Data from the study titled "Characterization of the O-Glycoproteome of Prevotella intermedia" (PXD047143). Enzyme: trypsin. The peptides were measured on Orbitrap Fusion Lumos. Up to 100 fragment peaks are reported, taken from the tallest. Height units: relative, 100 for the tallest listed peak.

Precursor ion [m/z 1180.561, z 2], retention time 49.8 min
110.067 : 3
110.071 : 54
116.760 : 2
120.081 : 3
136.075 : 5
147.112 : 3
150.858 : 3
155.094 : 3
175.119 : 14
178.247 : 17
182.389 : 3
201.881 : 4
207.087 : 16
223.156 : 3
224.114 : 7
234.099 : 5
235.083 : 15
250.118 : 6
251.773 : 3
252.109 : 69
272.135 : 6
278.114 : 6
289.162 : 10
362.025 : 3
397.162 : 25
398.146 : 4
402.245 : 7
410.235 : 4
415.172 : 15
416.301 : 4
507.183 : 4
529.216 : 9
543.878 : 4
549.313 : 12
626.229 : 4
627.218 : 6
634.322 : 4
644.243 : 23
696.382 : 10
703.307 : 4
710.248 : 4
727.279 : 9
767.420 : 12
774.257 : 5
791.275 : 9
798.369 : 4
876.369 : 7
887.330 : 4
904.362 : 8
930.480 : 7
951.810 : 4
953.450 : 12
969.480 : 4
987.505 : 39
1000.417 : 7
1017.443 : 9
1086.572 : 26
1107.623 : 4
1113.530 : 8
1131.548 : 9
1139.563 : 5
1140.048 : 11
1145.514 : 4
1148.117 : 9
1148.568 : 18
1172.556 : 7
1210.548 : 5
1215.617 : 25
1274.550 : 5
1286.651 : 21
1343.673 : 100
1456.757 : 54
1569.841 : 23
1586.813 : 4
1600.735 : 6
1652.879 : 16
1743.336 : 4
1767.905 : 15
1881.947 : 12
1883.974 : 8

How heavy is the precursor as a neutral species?
Taking the proton mass 1.00728 off the m/z and then multiplying by 2 gives 2359.107 Da.

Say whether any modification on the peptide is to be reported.
Yes, the peptide carries oxidation on M6.

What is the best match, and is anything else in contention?
HNYNDM(+15.99)LLGAEVGYAFFINR (very strong, 99%)

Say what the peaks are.
110.07: imm H; 120.08: imm F; 136.08: imm Y; 175.12: y1; 224.11: a2; 234.10: b2-H2O; 235.08: b2-NH3; 250.12: int(NY-CO); 252.11: b2; 272.14: y2-NH3; 278.11: int(NY); 289.16: y2; 397.16: b3-H2O; 398.15: b3-NH3; 402.25: y3; 415.17: b3; 507.18: int(NYND); 529.22: b4; 549.31: y4; 626.23: b5-H2O; 627.22: b5-NH3; 644.24: b5; 696.38: y5; 727.28: b6-CH4SO; 767.42: y6; 774.26: b6-NH3; 791.28: b6; 876.37: a7; 887.33: b7-NH3; 904.36: b7; 930.48: y7; 953.45: b8-CH4SO; 987.51: y8; 1000.42: b8-NH3; 1017.44: b8; 1086.57: y9; 1145.51: b10; 1210.55: b11-CH4SO; 1215.62: y10; 1274.55: b11; 1286.65: y11; 1343.67: y12; 1456.76: y13; 1569.84: y14; 1600.74: b15-CH4SO; 1652.88: y15-CH4SO; 1767.91: y16-CH4SO; 1881.95: y17-CH4SO

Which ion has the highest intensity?
The peak at m/z 1343.673 is the ion y12, which here means the last 12 residues (GAEVGYAFFINR), charge 1+.

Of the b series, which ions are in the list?
b2, b3, b4, b5, b6, b7, b8, b10 and b11.